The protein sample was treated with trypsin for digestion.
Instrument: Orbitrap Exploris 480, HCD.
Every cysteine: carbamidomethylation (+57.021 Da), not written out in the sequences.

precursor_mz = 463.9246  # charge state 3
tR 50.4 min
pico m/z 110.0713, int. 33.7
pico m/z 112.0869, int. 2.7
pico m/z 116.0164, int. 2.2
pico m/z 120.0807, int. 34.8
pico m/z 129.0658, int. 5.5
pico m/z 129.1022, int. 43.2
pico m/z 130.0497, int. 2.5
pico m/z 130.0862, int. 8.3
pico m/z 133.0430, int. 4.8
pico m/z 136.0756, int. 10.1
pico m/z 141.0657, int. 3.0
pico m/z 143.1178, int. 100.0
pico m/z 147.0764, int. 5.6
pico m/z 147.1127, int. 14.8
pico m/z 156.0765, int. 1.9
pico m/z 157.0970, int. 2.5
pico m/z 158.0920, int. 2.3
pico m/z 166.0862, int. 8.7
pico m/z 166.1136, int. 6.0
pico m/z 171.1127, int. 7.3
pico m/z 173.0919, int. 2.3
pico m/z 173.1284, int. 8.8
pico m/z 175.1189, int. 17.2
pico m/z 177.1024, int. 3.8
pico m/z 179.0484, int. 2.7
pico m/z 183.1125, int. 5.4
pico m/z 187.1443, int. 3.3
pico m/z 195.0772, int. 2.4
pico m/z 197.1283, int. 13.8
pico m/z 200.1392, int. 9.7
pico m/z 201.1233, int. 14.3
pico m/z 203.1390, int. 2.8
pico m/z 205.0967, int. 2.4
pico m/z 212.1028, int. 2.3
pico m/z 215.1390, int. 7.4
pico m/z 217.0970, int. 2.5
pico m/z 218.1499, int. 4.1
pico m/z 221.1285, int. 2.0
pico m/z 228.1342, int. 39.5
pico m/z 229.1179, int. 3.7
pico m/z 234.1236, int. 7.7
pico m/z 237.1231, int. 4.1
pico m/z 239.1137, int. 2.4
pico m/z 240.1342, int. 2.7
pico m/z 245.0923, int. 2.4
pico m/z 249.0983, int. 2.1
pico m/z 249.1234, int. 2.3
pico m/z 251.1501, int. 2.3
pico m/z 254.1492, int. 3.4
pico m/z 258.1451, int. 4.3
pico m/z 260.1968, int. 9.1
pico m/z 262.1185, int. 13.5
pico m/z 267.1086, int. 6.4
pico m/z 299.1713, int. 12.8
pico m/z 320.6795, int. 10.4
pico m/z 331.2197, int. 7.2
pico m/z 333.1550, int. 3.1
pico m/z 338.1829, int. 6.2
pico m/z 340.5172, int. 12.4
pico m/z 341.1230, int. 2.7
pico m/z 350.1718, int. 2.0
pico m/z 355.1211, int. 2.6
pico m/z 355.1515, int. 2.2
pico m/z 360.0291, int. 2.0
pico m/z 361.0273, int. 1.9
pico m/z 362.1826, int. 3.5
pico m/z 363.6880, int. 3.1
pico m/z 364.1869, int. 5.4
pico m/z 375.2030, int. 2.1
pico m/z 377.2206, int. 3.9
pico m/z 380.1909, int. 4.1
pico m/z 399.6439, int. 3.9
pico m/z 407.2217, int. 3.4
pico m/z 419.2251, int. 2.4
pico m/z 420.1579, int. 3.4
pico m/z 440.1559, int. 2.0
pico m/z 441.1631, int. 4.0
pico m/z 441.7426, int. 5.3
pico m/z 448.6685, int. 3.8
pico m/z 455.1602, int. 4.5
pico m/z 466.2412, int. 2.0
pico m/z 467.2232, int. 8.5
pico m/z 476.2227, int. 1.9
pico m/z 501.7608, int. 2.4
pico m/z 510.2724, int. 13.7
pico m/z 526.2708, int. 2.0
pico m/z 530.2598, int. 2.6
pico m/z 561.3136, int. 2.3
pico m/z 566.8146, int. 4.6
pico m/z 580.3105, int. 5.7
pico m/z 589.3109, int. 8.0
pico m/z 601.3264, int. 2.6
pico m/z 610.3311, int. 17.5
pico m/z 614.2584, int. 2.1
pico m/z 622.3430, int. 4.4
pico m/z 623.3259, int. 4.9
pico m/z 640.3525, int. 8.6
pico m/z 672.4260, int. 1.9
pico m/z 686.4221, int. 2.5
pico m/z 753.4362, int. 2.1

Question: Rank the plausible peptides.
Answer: GISLHEIPPDRR
Confidence in the match: very high

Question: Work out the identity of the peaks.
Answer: y1 at 175.1189; y2 at 331.2197; y2 2+ at 166.1136; y5 at 640.3525; y5 2+ at 320.6795; y6 at 753.4362; y6 2+ at 377.2206; y7 2+ at 441.7426; y8 2+ at 510.2724; y9 2+ at 566.8146; y10 2+ at 610.3311; y10 3+ at 407.2217; b2 at 171.1127; b3 at 258.1451; y1-NH3 at 158.0920; y4-NH3 at 526.2708; y5-H2O at 622.3430; y5-NH3 at 623.3259; y8-NH3 2+ at 501.7608; y10-H2O 2+ at 601.3264; b3-H2O at 240.1342; a2 at 143.1178; int(SLH) at 338.1829; int(LHE-H2O) at 362.1826; int(LHE) at 380.1909; int(PPDR) at 466.2412; int(SLHE) at 467.2232; Imm-H at 110.0713; Imm-R-NH3 at 112.0869